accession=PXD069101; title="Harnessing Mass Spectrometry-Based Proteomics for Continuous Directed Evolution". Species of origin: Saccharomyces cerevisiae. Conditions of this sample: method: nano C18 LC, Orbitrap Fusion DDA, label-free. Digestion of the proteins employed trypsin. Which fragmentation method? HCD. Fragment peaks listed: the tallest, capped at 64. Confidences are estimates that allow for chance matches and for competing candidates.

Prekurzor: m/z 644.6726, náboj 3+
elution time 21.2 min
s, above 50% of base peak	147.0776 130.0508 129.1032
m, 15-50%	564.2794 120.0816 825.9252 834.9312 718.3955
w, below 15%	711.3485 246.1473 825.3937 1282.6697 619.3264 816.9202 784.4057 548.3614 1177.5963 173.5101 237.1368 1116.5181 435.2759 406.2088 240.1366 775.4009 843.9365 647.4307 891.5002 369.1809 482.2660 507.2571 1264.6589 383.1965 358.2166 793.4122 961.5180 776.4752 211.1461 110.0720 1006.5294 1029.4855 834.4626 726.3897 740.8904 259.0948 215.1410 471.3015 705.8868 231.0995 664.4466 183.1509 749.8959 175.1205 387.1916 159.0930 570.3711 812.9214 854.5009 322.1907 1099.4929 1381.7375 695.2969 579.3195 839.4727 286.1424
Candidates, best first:
#1 EEKPLFLVFHGGSGSTVQ (confidence 0.90)
Modified residues: none; Chemical formula: C88H134N22O27; Share of listed intensity explained: 48%; Bonds covered: 6 of 17; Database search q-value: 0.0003; Organism: Saccharomyces cerevisiae; Order taken from the database: P4-G14
Assigned peaks:
147.0776: y1
246.1473: y2
259.0948: b2
387.1916: b3
749.8959: b14++
793.4122: b15++
843.9365: b16++
130.0508: y1-NH3
369.1809: b3-H2O
579.3195: b5-H2O
726.3897: b6-H2O
839.4727: b7-H2O
740.8904: b14-H2O++
784.4057: b15-H2O++
834.9312: b16-H2O++
231.0995: a2
183.1509: int. PL-CO
211.1461: int. PL
358.2166: int. PLF
471.3015: int. PLFL
570.3711: int. PLFLV
110.0720: imm. H
120.0816: imm. F